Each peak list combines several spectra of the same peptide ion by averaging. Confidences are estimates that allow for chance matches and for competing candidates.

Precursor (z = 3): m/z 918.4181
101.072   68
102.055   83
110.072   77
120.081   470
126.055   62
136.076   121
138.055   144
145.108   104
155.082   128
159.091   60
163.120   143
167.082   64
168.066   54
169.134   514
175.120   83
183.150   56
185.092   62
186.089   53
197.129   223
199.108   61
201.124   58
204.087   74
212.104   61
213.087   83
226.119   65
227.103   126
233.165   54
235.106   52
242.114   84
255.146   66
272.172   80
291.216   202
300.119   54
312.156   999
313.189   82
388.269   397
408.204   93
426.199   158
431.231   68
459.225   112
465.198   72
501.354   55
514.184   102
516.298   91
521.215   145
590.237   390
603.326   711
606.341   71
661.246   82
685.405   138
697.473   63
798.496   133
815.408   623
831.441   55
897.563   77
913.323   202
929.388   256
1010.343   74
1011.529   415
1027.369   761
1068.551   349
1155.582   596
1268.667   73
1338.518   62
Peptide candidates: {"(itraq4)-TC(cam)DS(ph)PQNPVDFISGPVPDSPFPR": 0.99}
Elemental formula: C115[13C]3H178N30[15N]O41PS | Intensity explained: 75%
Interpreted peaks:
- imm Q, 101.072
- imm F, 120.081
- cleaved tag, 145.108
- internal-GP, 155.082
- internal-SP-H2O, 167.082
- internal-PV-CO, 169.134
- y1, 175.120
- internal-SP, 185.092
- internal-PV, 197.129
- internal-IS, 201.124
- internal-NP, 212.104
- internal-PD, 213.087
- internal-PQ, 226.119
- internal-SGP, 242.114
- y2-NH3, 255.146
- y2, 272.172
- internal-PDS, 300.119
- internal-PVD, 312.156
- y7++, 408.204
- internal-NPVD, 426.199
- internal-PVDF, 459.225
- y4, 516.298
- b3, 521.215
- b4-H3PO4, 590.237
- y5, 603.326
- y7, 815.408
- b6, 913.323
- b7-H3PO4, 929.388
- b7-NH3, 1010.343
- y9, 1011.529
- b7, 1027.369
- y10, 1068.551
- y11, 1155.582
- y12, 1268.667
- b10, 1338.518

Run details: The biological source of the sample is Mus musculus. Fragmentation mode: HCD.